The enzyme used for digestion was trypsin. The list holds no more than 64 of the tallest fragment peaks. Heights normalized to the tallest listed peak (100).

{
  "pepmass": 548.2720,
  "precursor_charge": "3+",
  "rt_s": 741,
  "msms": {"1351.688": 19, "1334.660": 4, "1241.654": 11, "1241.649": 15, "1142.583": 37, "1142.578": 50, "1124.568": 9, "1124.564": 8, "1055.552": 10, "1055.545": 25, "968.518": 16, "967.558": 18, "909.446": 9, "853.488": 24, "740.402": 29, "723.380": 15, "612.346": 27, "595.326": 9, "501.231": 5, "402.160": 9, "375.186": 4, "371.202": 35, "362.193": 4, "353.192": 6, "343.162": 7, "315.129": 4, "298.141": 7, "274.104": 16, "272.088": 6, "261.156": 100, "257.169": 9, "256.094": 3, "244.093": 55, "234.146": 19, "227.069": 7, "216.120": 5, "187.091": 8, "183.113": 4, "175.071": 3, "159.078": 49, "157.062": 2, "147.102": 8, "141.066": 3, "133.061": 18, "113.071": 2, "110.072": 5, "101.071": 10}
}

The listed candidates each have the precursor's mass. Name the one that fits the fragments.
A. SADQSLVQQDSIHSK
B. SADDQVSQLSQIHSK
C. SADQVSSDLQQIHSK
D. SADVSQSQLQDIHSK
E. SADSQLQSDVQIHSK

C fits best.

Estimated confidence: 0.99
Peak labels: 244.09 (DQ internal) | 1142.58 (y10+) | 159.08 (b2+) | 371.20 (y3+) | 740.40 (y6+) | 612.35 (y5+) | 1055.55 (y9+) | 853.49 (y7+) | 234.15 (y2+) | 1351.69 (y12-H2O+) | 968.52 (y8+) | 274.10 (b3+) | 1241.65 (y11+) | 723.38 (y6-NH3+) | 101.07 (immonium Q) | 1124.57 (y10-H2O+) | 595.33 (y5-NH3+) | 402.16 (b4+) | 343.16 (DQV internal) | 353.19 (y3-H2O+) | 501.23 (b5+) | 110.07 (immonium H) | 315.13 (ADQ internal) | 362.19 (y6-NH3++) | 175.07 (SS internal) | 256.09 (b3-H2O+) | 141.07 (b2-H2O+) | 157.06 (SS-H2O internal)